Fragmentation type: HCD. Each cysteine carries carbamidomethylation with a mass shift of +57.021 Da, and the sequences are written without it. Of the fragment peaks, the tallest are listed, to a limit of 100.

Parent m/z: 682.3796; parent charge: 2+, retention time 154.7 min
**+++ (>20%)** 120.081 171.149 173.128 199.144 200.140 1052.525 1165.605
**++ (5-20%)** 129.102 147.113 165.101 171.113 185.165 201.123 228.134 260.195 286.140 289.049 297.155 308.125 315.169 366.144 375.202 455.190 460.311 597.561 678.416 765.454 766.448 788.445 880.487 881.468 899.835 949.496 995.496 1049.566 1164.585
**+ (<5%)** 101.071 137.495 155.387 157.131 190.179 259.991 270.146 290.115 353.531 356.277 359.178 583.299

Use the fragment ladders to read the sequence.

The precursor's neutral mass is 1362.745 Da, given m/z 682.3796 and charge 2+.

y ladder, read from the C-terminal end, beginning with water plus a proton (19.018):
y1 147.113: +128.095 = K
y2 260.195: +113.082 = L/I
y4 460.311: +200.116 = a gap consistent with L/I + S, or T + V
y6 678.416: +218.105 = a gap consistent with A + F
y7 765.454: +87.038 = S
y8 880.487: +115.033 = D
y9 995.496: +115.009 = D
y10 1052.525: +57.029 = G
y11 1165.605: +113.080 = L/I
Difference between MH+ and the last y ion: 198.15 = possibly V + V

These singly charged ions give only part of the sequence: (198.15 Da)LGDDS(218.105 Da)(200.116 Da)LK. Mass does not tell L from I, so L stands for either.

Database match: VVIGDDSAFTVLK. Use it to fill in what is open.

The gap of 198.15 is VV, calculated 198.137.
The gap of 218.105 is AF, calculated 218.106.
The gap of 200.116 is TV, calculated 200.116.
Whole peptide: calculated 1362.739 Da, measured 1362.745.

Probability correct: 0.99
Matched peaks: a2 (171.149), b2 (199.144), y10 (1052.525), y11 (1165.605), int. TV-CO (173.128), imm(F) (120.081), y1 (147.113), y9 (995.496), int. TV (201.123), int. IG (171.113), y2 (260.195), y1-H2O (129.102), y7 (765.454), y8 (880.487), int. IGD (286.140), y6 (678.416), y4 (460.311), y11^2+ (583.299)